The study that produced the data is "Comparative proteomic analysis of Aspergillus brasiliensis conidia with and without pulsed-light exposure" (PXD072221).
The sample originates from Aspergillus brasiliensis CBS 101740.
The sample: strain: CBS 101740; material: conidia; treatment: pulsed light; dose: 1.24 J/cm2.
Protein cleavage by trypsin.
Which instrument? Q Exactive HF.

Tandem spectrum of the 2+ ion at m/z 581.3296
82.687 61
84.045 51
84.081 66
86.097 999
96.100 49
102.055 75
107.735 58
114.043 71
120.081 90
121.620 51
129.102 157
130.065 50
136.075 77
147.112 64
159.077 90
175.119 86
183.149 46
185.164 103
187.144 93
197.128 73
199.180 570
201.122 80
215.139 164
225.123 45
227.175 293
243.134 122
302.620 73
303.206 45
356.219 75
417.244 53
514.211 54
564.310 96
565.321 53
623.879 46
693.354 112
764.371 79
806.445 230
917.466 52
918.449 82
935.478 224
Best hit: LLEIEFNGVK 99%
Theoretical neutral mass: 1160.6441 Da; Precursor error: +0.4 ppm; Bonds covered: 7 of 9; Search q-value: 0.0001; Taxon: Aspergillus brasiliensis; Precursor neutral mass: 1160.645 Da
Ion assignments:
ion	m/z
Imm-E-H2O	84.05
Imm-K-NH3	84.08
Imm-L/I	86.10
Imm-E	102.06
Imm-F	120.08
y1-H2O	129.10
y1	147.11
a2	199.18
LE-CO internal	215.14
LE-H2O internal	225.12
b2	227.18
LE internal	243.13
y3	303.21
b3	356.22
y4	417.24
y5	564.31
y6	693.35
y7	806.45
y8-H2O	917.47
y8-NH3	918.45
y8	935.48